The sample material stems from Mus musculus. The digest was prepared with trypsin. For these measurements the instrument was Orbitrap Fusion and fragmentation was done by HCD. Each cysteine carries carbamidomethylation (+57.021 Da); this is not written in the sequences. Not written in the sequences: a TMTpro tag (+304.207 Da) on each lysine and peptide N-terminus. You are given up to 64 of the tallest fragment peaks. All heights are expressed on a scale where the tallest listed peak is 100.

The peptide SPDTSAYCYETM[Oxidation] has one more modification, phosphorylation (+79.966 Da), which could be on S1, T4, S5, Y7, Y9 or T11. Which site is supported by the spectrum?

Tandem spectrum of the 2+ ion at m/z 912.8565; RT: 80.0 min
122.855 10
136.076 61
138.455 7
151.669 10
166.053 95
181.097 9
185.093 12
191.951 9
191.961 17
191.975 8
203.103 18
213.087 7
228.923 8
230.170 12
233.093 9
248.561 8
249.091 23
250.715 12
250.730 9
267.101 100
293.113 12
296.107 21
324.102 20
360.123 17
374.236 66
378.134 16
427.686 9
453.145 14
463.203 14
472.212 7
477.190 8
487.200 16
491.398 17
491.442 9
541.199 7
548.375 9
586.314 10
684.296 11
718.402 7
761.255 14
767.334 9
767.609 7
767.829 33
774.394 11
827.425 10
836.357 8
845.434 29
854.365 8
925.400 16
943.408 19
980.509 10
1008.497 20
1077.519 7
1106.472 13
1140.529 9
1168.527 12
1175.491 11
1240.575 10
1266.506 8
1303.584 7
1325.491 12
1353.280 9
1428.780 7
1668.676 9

Modification at S1 explains b1 at 472.212 and b3 at 684.296; modification at T4 does not. b1 at 472.212 and b3 at 684.296 can be explained by S1 but not by S5. It is S1, and not Y7, that fits b1 at 472.212, b3 at 684.296 and b6 at 943.408. The site is S1, that is, S[Phospho]PDTSAYCYETM[Oxidation].

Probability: 0.99
What each peak is:
136.076,imm Y
166.053,y1
185.093,int(PD-CO)
203.103,y2-CH4SO
213.087,int(PD)
249.091,y2-H2O
267.101,y2
293.113,int(YE)
296.107,int(YC-CO)
324.102,int(YC)
378.134,y3-H2O
453.145,int(CYE)
472.212,b1
541.199,y4-H2O
586.314,b3-H3PO4
684.296,b3
767.334,b4-H2O
774.394,b5-H3PO4
845.434,b6-H3PO4
854.365,b5-H2O
925.400,b6-H2O
943.408,b6
1008.497,b7-H3PO4
1106.472,b7
1168.527,b8-H3PO4
1266.506,b8